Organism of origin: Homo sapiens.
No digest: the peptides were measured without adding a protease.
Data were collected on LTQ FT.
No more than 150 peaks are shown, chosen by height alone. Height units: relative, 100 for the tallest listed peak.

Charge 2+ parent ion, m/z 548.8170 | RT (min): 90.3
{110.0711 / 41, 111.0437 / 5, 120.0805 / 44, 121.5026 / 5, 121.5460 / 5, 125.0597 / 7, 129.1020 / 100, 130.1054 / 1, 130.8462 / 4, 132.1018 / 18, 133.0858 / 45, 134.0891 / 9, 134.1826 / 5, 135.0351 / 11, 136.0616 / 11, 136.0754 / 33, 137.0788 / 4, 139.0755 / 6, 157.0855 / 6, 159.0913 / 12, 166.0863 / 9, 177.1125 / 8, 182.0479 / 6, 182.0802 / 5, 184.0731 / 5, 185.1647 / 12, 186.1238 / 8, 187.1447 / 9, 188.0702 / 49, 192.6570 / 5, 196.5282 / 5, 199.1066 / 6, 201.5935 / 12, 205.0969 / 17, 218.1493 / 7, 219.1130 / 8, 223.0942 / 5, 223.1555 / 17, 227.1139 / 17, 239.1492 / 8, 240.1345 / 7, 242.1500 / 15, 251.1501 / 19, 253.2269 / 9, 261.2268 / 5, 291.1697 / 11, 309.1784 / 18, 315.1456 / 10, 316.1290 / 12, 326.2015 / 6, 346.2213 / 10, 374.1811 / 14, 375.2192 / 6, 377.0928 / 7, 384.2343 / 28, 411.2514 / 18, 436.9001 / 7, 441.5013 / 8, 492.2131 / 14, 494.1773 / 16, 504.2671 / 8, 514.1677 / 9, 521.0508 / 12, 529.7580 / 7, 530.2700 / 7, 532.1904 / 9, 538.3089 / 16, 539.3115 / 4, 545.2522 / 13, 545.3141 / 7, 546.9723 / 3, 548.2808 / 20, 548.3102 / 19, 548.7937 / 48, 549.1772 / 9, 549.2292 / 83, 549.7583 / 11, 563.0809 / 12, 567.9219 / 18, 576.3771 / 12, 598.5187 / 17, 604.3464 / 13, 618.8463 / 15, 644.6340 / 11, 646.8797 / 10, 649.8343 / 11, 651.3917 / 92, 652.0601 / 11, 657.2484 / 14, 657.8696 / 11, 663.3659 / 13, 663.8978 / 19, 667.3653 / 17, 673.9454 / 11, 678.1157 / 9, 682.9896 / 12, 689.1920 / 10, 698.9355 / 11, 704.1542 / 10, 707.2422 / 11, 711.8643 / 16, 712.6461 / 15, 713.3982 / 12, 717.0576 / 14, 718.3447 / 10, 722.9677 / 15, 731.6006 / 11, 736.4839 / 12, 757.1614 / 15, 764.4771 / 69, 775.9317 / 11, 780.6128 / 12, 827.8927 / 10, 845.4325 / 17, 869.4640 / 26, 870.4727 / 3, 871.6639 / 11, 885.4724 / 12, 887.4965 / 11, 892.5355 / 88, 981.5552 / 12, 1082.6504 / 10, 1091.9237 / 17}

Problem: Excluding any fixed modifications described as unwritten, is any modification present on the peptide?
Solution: None.

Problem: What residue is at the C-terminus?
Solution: Residue: tryptophan (W).

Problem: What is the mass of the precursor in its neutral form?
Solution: It comes to 1095.619 Da, via (m/z − 1.00728) × 2.

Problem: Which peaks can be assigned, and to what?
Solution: y(1) +W at 205.10; y(6) at 713.40; b(3) +RVQ at 384.23; b(5) +PG at 538.31; b(6) +L at 651.39; b(6)^2 at 326.20; b(7) +L at 764.48; b(8) +Q at 892.54; y(2)-18 at 315.15; y(2)-17 at 316.13; b(2)-17 at 239.15; a(7) at 736.48; immonium W at 159.09; b(5)+i at 539.31

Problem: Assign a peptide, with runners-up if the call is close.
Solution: RVQPGLLQW, very high

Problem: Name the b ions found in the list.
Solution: b3, b5, b6, b7 and b8.

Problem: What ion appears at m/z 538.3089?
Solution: That's b(5) at m/z 538.3089, in other words the first 5 residues (RVQPG), charge 1+.

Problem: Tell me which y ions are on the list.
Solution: y1 and y6.